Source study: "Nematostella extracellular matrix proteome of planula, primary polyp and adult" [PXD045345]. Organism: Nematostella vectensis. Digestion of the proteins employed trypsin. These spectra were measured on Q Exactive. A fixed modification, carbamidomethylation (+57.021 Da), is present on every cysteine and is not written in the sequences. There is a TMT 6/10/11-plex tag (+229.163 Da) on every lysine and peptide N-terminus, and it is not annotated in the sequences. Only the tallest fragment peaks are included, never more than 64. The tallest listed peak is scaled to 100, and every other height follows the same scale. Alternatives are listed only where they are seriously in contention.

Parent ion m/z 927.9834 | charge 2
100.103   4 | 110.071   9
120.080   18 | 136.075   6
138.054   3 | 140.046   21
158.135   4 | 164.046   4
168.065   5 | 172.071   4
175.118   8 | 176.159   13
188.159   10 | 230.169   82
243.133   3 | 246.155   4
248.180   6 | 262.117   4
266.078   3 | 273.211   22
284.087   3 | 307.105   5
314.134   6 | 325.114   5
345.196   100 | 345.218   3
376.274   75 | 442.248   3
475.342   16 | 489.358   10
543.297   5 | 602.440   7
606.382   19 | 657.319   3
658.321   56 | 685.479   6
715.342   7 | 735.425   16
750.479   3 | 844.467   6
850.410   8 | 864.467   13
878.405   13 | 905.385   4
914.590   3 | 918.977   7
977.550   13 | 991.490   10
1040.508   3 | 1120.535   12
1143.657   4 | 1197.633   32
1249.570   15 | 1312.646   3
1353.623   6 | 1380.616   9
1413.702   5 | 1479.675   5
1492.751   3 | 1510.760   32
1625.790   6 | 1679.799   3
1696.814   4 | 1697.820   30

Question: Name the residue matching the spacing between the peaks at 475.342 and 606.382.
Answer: The residue matching the gap of 131.040 is methionine (M), residue mass 131.040.

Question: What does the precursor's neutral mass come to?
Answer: 1853.952 Da; that is (m/z − 1.00728) times 2.

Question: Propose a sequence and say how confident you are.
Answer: DPTDGYLEEMVK
Confidence: very high, 99%

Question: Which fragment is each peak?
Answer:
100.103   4 ? | 110.071   9 ?
120.080   18 ? | 136.075   6 Imm-Y
138.054   3 ? | 140.046   21 ?
158.135   4 ? | 164.046   4 ?
168.065   5 ? | 172.071   4 ?
175.118   8 ? | 176.159   13 ?
188.159   10 ? | 230.169   82 intact tag
243.133   3 LE internal | 246.155   4 ?
248.180   6 ? | 262.117   4 ?
266.078   3 ? | 273.211   22 ?
284.087   3 ? | 307.105   5 ?
314.134   6 PTD internal | 325.114   5 ?
345.196   100 b1 | 345.218   3 ?
376.274   75 y1 | 442.248   3 b2
475.342   16 y2 | 489.358   10 ?
543.297   5 b3 | 602.440   7 ?
606.382   19 y3 | 657.319   3 ?
658.321   56 b4 | 685.479   6 ?
715.342   7 b5 | 735.425   16 y4
750.479   3 ? | 844.467   6 ?
850.410   8 a6 | 864.467   13 y5
878.405   13 b6 | 905.385   4 ?
914.590   3 ? | 918.977   7 prec-H2O++
977.550   13 y6 | 991.490   10 b7
1040.508   3 ? | 1120.535   12 b8
1143.657   4 ? | 1197.633   32 y8
1249.570   15 b9 | 1312.646   3 ?
1353.623   6 ? | 1380.616   9 b10
1413.702   5 y10 | 1479.675   5 b11
1492.751   3 y11-H2O | 1510.760   32 y11
1625.790   6 ? | 1679.799   3 ?
1696.814   4 ? | 1697.820   30 ?

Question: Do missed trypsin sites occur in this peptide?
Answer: Count: 0.

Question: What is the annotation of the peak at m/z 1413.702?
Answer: m/z 1413.702 corresponds to y10, i.e. the last 10 residues (TDGYLEEMVK), charge 1+.

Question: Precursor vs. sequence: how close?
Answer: By calculation the m/z is 927.9816, which means an error of +1.9 ppm.

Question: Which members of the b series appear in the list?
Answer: b1, b2, b3, b4, b5, b6, b7, b8, b9, b10 and b11.